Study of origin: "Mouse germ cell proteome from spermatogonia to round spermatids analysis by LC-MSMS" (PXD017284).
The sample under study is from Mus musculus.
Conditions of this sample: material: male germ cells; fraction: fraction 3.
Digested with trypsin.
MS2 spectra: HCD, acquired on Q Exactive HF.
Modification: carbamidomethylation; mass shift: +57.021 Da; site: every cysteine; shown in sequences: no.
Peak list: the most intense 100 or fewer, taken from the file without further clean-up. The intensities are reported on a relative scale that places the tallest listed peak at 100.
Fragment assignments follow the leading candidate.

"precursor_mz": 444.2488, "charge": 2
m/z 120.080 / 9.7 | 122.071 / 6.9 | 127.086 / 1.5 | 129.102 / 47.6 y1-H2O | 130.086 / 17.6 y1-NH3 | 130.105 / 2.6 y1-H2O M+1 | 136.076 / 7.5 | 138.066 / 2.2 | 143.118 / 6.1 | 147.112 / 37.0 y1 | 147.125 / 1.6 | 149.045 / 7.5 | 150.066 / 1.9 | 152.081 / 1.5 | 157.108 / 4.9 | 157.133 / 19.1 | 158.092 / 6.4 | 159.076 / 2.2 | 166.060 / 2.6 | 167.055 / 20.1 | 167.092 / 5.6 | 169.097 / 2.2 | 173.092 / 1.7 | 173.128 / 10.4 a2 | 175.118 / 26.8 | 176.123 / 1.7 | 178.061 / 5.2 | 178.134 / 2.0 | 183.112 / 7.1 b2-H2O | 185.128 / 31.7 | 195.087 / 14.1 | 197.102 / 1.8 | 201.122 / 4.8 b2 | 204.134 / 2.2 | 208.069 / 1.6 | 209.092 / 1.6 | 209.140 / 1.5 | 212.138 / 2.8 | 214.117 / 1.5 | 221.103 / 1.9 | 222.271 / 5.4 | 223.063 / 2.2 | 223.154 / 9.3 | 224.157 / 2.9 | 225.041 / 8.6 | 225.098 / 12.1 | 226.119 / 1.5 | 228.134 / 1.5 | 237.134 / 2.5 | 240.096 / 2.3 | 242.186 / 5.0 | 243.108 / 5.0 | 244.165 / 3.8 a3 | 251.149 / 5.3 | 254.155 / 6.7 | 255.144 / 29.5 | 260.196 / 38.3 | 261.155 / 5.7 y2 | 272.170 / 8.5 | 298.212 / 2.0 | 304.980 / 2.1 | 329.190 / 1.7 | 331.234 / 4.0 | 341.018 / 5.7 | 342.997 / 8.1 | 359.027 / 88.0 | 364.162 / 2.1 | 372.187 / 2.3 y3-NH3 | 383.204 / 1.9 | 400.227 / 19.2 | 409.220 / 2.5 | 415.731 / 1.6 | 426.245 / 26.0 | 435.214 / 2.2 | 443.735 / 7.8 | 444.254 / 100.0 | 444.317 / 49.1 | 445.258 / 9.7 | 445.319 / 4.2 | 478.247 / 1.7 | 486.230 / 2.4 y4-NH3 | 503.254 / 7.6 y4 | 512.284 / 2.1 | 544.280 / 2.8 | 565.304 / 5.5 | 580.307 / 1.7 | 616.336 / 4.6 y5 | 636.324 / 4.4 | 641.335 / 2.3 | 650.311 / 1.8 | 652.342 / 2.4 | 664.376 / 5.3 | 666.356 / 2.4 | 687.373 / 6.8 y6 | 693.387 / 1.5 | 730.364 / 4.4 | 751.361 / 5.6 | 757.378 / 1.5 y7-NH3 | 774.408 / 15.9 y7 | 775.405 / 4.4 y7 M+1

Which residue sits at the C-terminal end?
Lysine (K).

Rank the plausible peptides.
ISALNQNK, probability 99%

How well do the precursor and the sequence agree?
Since the calculated m/z is 444.2509, the error works out to -4.7 ppm.

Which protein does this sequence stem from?
Outer kinetochore KNL1 complex subunit KNL1 (Knl1, Q66JQ7), residues 1744 to 1751.

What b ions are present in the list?
b2.